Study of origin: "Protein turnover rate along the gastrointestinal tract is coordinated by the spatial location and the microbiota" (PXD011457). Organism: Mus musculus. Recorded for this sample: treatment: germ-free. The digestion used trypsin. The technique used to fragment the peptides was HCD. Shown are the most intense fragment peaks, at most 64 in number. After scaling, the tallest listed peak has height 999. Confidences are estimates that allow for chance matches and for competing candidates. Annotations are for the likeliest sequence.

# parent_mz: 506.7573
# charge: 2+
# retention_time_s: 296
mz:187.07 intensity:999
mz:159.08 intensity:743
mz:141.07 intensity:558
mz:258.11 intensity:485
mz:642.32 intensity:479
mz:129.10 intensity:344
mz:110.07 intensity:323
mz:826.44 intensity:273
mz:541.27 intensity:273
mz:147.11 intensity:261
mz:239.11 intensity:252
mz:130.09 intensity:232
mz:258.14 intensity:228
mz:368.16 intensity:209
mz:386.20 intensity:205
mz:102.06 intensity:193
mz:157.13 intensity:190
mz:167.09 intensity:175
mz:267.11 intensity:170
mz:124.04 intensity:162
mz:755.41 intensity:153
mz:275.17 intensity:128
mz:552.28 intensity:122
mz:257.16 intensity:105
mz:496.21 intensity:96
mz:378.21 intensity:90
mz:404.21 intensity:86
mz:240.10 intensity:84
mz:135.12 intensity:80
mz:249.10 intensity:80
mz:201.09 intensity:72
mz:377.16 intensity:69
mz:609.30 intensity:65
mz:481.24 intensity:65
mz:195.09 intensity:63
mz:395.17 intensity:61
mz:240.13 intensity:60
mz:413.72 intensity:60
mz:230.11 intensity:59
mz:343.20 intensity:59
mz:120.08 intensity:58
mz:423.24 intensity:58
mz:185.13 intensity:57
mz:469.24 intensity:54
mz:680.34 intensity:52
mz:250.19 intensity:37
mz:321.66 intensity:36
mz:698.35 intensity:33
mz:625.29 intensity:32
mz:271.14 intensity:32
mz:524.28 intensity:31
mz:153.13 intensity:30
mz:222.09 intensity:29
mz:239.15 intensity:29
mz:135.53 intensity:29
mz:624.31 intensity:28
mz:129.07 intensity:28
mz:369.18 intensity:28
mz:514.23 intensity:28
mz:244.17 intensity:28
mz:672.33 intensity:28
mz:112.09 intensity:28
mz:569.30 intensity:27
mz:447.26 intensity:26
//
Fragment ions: {"147.11": "y1 +K", "275.17": "y2 +Q", "404.21": "y3 +E", "541.27": "y4 +H", "271.14": "y4^2+", "642.32": "y5 +T", "321.66": "y5^2+", "755.41": "y6 +L", "378.21": "y6^2+", "826.44": "y7 +A", "413.72": "y7^2+", "187.07": "b2 +GE", "258.11": "b3 +A", "609.30": "b6 +LTH", "129.10": "y1-H2O", "130.09": "y1-NH3", "257.16": "y2-H2O", "258.14": "y2-NH3", "386.20": "y3-H2O", "624.31": "y5-H2O", "625.29": "y5-NH3", "469.24": "y8-H2O^2+", "240.10": "b3-H2O", "159.08": "a2", "230.11": "a3", "157.13": "internal AL-CO", "185.13": "internal AL", "201.09": "internal EA", "239.11": "internal TH", "249.10": "internal HE-H2O", "267.11": "internal HE", "368.16": "internal THE", "377.16": "internal HEQ-H2O", "395.17": "internal HEQ", "423.24": "internal ALTH", "481.24": "internal LTHE", "496.21": "internal THEQ", "102.06": "imm(E)", "110.07": "imm(H)"}
Peptide candidates: {"GEALTHEQK": "near certain"}
Calculated mass: 1011.4985 Da | Error: +1.5 ppm | Share of listed intensity explained: 80% | Backbone bonds with an ion: 7 of 8 | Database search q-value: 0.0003 | Measured neutral mass: 1011.500 Da